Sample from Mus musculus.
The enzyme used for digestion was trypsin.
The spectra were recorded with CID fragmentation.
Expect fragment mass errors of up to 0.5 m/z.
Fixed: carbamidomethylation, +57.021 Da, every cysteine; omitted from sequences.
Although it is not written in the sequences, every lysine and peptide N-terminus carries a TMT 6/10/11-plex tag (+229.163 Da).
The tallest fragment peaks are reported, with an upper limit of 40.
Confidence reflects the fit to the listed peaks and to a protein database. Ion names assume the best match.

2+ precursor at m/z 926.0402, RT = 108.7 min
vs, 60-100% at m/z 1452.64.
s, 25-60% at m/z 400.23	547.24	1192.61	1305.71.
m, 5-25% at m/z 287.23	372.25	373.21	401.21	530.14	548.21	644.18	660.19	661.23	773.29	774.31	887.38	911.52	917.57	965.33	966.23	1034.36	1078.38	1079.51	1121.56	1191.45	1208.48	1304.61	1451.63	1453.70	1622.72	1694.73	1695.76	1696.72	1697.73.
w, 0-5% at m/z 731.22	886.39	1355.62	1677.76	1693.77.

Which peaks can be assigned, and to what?
287.23: b1; 372.25: a2; 400.23: b2; 401.21: b2 isotope; 530.14: y4-17; 547.24: y4; 548.21: y4 isotope; 644.18: b4; 660.19: y5; 661.23: y5 isotope; 731.22: b5; 773.29: y6; 886.39: y7; 965.33: b7; 1078.38: b8; 1191.45: b9; 1304.61: b10; 1451.63: y12

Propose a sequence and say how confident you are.
1. GLPFSSFLILPFQR (99%)

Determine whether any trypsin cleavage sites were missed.
None were missed.

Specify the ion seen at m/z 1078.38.
It is b8 at m/z 1078.38: the first 8 residues (GLPFSSFL), charge 1+.

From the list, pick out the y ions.
y4, y5, y6, y7 and y12.